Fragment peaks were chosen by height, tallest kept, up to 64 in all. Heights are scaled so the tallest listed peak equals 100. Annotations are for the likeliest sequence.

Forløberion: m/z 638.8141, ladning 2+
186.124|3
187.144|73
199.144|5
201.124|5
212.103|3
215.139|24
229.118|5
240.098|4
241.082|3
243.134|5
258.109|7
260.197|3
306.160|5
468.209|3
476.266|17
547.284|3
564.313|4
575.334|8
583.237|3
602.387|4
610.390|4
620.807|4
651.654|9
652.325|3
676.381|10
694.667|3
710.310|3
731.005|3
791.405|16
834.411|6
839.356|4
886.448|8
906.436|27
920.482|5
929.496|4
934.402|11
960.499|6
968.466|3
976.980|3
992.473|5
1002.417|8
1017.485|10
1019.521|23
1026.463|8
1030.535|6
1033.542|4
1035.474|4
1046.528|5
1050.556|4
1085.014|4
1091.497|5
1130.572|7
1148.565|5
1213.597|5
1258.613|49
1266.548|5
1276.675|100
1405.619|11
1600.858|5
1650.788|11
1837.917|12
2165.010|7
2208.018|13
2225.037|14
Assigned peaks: y2 +MR (306.16); y4 +GI (476.27); y5 +V (575.33); y6 +T (676.38); y7 +D (791.41); y8 +D (906.44); y9 +I (1019.52); y10 +E (1148.57); b2 +QE (258.11); b2-18 (240.10); b2-17 (241.08); b4-18 (468.21); b5-18 (583.24)
Peptide: QEIDDTVGIMR
How sure: 0.99
Calculated monoisotopic mass: 1275.6129 Da; Intensity explained: 20%; Backbone bonds with an ion: 8 of 10; Species: Saccharomyces cerevisiae; Measured neutral mass: 1275.614 Da; Order not shown by the fragments: G8-I9, M10-R11

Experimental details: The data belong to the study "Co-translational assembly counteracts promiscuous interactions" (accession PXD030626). Origin (species): Saccharomyces cerevisiae. The sample: material: affinity pull-down eluate. Digestion was done with trypsin. For these measurements the instrument was Orbitrap Fusion Lumos. Processing: isotope clusters collapsed and converted to charge 1; other peaks left as measured.